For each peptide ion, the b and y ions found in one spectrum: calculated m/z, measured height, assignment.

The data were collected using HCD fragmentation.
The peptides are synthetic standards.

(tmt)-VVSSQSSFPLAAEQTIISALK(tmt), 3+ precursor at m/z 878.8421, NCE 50
329.239;100 <b1>
376.276;84 <y1>
428.307;82 <b2>
489.360;42 <y2>
515.339;67 <b3>
560.397;24 <y3>
602.371;50 <b4>
647.429;32 <y4>
730.430;53 <b5>
760.513;22 <y5>
817.462;44 <b6>
873.597;4 <y6>
904.494;49 <b7>
1051.562;21 <b8>

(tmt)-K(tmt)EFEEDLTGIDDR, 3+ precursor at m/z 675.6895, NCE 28
175.119;34 <y1>
290.146;100 <y2>
294.218;3 <b1(2+)>
358.739;14 <b2(2+)>
405.173;1 <y3>
432.273;7 <b3(2+)>
496.794;11 <b4(2+)>
561.316;6 <b5(2+)>
575.278;6 <y5>
618.829;55 <b6(2+)>
675.371;17 <b7(2+)>
725.895;12 <b8(2+)>
754.406;12 <b9(2+)>
789.410;16 <y7>
810.948;7 <b10(2+)>
868.461;54 <b11(2+)>
904.437;4 <y8>
925.975;17 <b12(2+)>
1033.480;2 <y9>
1162.522;2 <y10>
1236.651;1 <b6>
1309.591;2 <y11>

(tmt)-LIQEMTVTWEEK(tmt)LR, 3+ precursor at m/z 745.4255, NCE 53
175.119;42 <y1>
288.203;7 <y2>
343.254;100 <b1>
387.755;1 <y4(2+)>
456.338;64 <b2>
584.397;45 <b3>
645.461;5 <y3>
713.440;41 <b4>
774.503;4 <y4>
844.480;11 <b5>
945.528;4 <b6>
946.511;2 <y13(2+)>
1089.625;3 <y6>
1190.673;3 <y7>
1289.741;1 <y8>

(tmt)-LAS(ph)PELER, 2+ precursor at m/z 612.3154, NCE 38
175.119;100 <y1>
304.162;14 <y2>
343.254;46 <b1>
414.291;27 <b2>
417.246;37 <y3>
546.288;2 <y4>
581.290;1 <b3>
643.341;76 <y5>
807.385;6 <b5>
920.469;1 <b6>

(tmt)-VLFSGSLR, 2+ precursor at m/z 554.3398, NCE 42
175.119;100 <y1>
288.203;9 <y2>
329.239;62 <b1>
432.257;9 <y4>
442.323;45 <b2>
519.289;10 <y5>
589.391;21 <b3>
666.357;9 <y6>
676.423;9 <b4>
733.445;15 <b5>
779.441;15 <y7>
820.477;12 <b6>

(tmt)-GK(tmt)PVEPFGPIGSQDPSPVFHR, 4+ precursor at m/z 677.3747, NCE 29
175.119;9 <y1>
312.178;4 <y2>
322.728;1 <b2(2+)>
328.187;20 <y5(2+)>
371.703;2 <y6(2+)>
420.230;21 <y7(2+)>
420.789;3 <b4(2+)>
459.246;8 <y3>
477.743;2 <y8(2+)>
485.310;34 <b5(2+)>
533.837;7 <b6(2+)>
558.315;4 <y4>
607.371;28 <b7(2+)>
613.799;3 <y11(2+)>
635.882;100 <b8(2+)>
644.450;3 <b2>
655.367;36 <y5>
684.408;8 <b9(2+)>
740.950;37 <b10(2+)>
742.399;11 <y6>
769.461;19 <b11(2+)>
812.977;8 <b12(2+)>
839.452;75 <y7>
877.006;5 <b13(2+)>
934.520;29 <b14(2+)>
954.479;14 <y8>
969.613;10 <b5>
1026.562;2 <b16(2+)>
1082.538;4 <y9>
1169.570;3 <y10>
1213.734;2 <b7>
1226.591;8 <y11>
1270.756;4 <b8>

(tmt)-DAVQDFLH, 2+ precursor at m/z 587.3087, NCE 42
156.077;100 <y1>
269.161;8 <y2>
345.197;20 <b1>
416.234;35 <b2>
515.303;32 <b3>
643.361;10 <b4>
758.388;71 <b5>
905.457;7 <b6>

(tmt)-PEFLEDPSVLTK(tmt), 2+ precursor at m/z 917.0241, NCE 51
327.223;3 <b1>
376.276;24 <y1>
456.266;100 <b2>
477.323;17 <y2>
590.407;8 <y3>
603.334;39 <b3>
716.418;13 <b4>
776.508;1 <y5>
845.461;7 <b5>
873.561;2 <y6>
960.488;14 <b6>

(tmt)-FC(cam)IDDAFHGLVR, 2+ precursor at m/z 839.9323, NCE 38
175.119;50 <y1>
274.187;7 <y2>
377.239;39 <b1>
387.271;4 <y3>
444.293;18 <y4>
537.269;33 <b2>
581.352;12 <y5>
618.289;23 <b8(2+)>
646.800;63 <b9(2+)>
650.353;8 <b3>
703.342;13 <b10(2+)>
728.420;8 <y6>
752.876;7 <b11(2+)>
765.380;35 <b4>
799.457;100 <y7>
880.407;71 <b5>
914.484;54 <y8>
951.444;41 <b6>
1029.511;18 <y9>
1098.513;49 <b7>
1142.595;9 <y10>
1235.572;3 <b8>
1292.593;5 <b9>
1302.626;25 <y11>
1504.746;11 <b11>

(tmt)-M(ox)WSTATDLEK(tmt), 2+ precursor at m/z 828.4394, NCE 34
376.276;89 <y1>
377.206;47 <b1>
505.318;27 <y2>
563.285;11 <b2>
618.402;100 <y3>
650.317;6 <b3>
733.429;21 <y4>
751.365;7 <b4>
822.402;6 <b5>
834.477;27 <y5>
905.514;33 <y6>
923.449;5 <b6>
1006.562;25 <y7>
1038.476;14 <b7>
1093.594;32 <y8>
1279.673;26 <y9>

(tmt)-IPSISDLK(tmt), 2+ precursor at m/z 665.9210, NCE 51
343.254;91 <b1>
376.276;89 <y1>
440.307;6 <b2>
489.360;100 <y2>
527.339;14 <b3>
604.387;13 <y3>
640.423;2 <b4>
691.419;24 <y4>
804.503;5 <y5>
842.482;4 <b6>
891.535;6 <y6>
988.588;5 <y7>

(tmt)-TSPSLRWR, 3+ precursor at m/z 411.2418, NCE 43
175.119;86 <y1>
315.695;3 <y4(2+)>
331.218;61 <b1>
359.211;11 <y5(2+)>
361.198;32 <y2>
407.738;11 <y6(2+)>
418.250;100 <b2>
436.264;4 <b6(2+)>
451.254;6 <y7(2+)>
515.303;2 <b3>
517.299;2 <y3>
529.303;2 <b7(2+)>
602.335;12 <b4>
715.419;2 <b5>
717.415;4 <y5>
814.468;4 <y6>

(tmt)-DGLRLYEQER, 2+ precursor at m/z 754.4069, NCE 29
175.119;27 <y1>
304.162;2 <y2>
345.197;12 <b1>
432.220;11 <y3>
515.303;1 <b3>
538.801;1 <b7(2+)>
561.263;1 <y4>
582.312;100 <y9(2+)>
602.830;2 <b8(2+)>
667.351;7 <b9(2+)>
671.404;3 <b4>
837.410;4 <y6>
1076.594;4 <b7>
1163.617;3 <y9>
1333.695;8 <b9>

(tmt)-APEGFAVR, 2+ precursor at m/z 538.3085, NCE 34
175.119;69 <y1>
274.187;3 <y2>
301.207;73 <b1>
345.224;2 <y3>
388.208;7 <y7(2+)>
492.293;1 <y4>
527.303;26 <b3>
549.314;43 <y5>
584.324;28 <b4>
678.357;4 <y6>
731.393;37 <b5>
775.410;100 <y7>
802.430;61 <b6>
901.498;24 <b7>